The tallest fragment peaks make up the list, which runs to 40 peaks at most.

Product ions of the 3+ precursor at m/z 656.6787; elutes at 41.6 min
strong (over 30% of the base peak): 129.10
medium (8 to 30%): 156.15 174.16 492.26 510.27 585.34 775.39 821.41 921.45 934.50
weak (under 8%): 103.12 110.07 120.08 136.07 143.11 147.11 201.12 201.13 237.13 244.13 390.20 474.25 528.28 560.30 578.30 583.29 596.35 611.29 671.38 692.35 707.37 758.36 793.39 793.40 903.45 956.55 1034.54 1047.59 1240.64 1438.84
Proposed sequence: HVNLNNTQIINFVANEK (confidence 0.99)
Stretches of unproven order: H1-V2, N3-N5, V13-A14, N15-E16
Peak assignments: {"147.11": "y1", "390.20": "y3", "560.30": "y5", "707.37": "y6", "821.41": "y7", "934.50": "y8", "1047.59": "y9", "237.13": "b2", "578.30": "b5", "692.35": "b6", "793.39": "b7", "921.45": "b8", "1034.54": "b9", "129.10": "y1-H2O", "775.39": "b7-H2O", "903.45": "b8-H2O", "110.07": "imm. H", "120.08": "imm. F"}

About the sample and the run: Protease for the digest: trypsin.